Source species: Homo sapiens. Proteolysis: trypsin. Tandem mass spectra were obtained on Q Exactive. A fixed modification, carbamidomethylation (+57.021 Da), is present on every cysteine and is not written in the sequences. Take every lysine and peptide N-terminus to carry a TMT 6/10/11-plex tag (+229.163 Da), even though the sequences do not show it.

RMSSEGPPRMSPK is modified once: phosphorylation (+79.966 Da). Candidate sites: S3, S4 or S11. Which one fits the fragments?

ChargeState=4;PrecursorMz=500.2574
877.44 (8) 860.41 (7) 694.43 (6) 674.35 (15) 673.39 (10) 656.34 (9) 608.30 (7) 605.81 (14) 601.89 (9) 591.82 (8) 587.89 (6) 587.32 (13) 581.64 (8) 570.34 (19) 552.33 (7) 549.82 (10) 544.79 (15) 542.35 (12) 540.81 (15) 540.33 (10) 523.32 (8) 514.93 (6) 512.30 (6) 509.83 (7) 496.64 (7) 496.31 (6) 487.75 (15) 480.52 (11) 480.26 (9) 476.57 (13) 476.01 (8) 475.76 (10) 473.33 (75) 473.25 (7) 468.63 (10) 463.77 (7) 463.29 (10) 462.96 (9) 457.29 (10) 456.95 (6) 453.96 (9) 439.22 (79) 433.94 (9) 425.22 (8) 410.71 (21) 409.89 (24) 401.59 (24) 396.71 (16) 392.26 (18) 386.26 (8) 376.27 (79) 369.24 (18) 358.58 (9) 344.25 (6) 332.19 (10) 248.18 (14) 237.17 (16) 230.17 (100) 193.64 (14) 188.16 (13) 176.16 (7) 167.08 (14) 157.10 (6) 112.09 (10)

The site of modification is S11; the peptide is RMSSEGPPRMS[+79.9663]PK. A fit to b9+++ at 409.89, b5++ at 410.71 and b6++ at 439.22 is obtained with S11 and not with S4. What is seen for b9+++ at 409.89, b5++ at 410.71 and b6++ at 439.22 fits S11 and does not fit S3.

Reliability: 0.99
Explained peaks: 112.09 -> immonium R-NH3, 193.64 -> b1++, 230.17 -> whole tag, 237.17 -> y2++, 376.27 -> y1, 409.89 -> b9+++, 410.71 -> b5++, 439.22 -> b6++, 463.77 -> y6-H3PO4++, 473.33 -> y2, 475.76 -> precursor-H3PO4++++, 476.01 -> precursor-H3PO4++++ iso1, 487.75 -> b7++, 512.30 -> y7-H3PO4++, 540.81 -> y8-H3PO4++, 542.35 -> y3-H3PO4, 587.32 -> b3-NH3, 605.81 -> b9-NH3++, 673.39 -> y4-H3PO4, 674.35 -> b4-NH3, 860.41 -> b6-NH3, 877.44 -> b6